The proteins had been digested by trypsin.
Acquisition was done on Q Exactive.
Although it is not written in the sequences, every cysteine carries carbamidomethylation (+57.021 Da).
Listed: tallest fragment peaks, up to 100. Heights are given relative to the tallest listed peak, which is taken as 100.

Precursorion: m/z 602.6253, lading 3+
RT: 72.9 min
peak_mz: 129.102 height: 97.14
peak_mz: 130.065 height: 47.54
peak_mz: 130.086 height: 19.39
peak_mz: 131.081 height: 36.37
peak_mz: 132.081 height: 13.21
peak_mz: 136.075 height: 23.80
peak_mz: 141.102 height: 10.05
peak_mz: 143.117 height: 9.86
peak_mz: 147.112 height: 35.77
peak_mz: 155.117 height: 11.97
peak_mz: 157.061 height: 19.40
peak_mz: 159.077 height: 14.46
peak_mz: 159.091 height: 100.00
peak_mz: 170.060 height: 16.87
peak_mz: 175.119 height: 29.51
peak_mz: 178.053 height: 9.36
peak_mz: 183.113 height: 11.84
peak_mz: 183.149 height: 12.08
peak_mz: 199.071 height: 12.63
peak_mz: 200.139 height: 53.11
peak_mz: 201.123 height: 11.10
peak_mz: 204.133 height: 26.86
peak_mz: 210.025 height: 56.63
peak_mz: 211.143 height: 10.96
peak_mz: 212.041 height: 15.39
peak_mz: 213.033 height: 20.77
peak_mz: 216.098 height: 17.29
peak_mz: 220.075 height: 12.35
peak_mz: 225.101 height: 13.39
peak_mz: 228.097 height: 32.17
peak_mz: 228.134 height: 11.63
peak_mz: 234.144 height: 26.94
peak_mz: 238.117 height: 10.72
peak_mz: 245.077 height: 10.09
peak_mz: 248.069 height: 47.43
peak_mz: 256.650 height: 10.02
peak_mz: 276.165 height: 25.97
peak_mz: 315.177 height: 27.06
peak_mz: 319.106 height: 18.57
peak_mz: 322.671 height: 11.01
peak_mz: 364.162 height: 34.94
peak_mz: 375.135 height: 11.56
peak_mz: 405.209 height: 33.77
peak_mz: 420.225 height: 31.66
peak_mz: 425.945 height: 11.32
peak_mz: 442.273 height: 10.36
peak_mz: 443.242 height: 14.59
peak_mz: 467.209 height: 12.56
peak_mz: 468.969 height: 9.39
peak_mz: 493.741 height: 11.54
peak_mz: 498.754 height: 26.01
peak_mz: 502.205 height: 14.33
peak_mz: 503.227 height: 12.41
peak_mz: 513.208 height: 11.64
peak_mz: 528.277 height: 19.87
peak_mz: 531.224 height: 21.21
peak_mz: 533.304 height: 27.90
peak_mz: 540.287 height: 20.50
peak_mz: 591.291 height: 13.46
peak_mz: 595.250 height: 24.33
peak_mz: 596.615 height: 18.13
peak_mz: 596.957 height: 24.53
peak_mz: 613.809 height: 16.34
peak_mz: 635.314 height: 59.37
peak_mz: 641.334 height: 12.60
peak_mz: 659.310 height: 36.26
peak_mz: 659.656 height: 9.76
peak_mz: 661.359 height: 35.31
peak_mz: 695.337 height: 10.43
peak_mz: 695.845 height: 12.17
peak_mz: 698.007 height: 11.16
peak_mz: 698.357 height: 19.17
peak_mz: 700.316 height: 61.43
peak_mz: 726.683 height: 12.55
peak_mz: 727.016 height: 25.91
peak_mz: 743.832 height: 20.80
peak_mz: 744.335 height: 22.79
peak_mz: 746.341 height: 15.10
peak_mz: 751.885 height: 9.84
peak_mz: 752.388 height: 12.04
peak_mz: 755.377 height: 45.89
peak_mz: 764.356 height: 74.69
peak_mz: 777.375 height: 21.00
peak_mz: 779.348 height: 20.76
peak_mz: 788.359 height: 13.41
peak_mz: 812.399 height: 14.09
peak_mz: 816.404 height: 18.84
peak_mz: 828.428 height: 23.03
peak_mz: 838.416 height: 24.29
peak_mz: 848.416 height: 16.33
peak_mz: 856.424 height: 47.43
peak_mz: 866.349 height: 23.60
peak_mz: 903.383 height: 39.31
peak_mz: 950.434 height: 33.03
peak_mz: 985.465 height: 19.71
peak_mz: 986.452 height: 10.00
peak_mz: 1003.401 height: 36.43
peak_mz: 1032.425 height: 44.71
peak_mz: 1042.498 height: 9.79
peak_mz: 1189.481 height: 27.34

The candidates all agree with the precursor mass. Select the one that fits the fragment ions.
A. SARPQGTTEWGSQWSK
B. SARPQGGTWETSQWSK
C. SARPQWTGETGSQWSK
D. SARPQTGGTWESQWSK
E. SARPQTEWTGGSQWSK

The answer is D.

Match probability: 99%
Peak identities:
| m/z | ion |
|---|---|
| 129.102 | y_1-H2O |
| 130.086 | y_1-NH3 |
| 131.081 | a_2 |
| 147.112 | y_1 |
| 159.077 | b_2 |
| 159.091 | imm(W) |
| 216.098 | internal-TGG |
| 234.144 | y_2 |
| 315.177 | b_3 |
| 420.225 | y_3 |
| 467.209 | y_7-NH3++ |
| 540.287 | b_5 |
| 596.615 | parent-H2O+++ |
| 635.314 | y_5 |
| 641.334 | b_6 |
| 698.357 | b_7 |
| 746.341 | y_13++ |
| 755.377 | b_8 |
| 764.356 | y_6 |
| 828.428 | a_9 |
| 838.416 | b_9-H2O |
| 856.424 | b_9 |
| 950.434 | y_7 |
| 1042.498 | b_10 |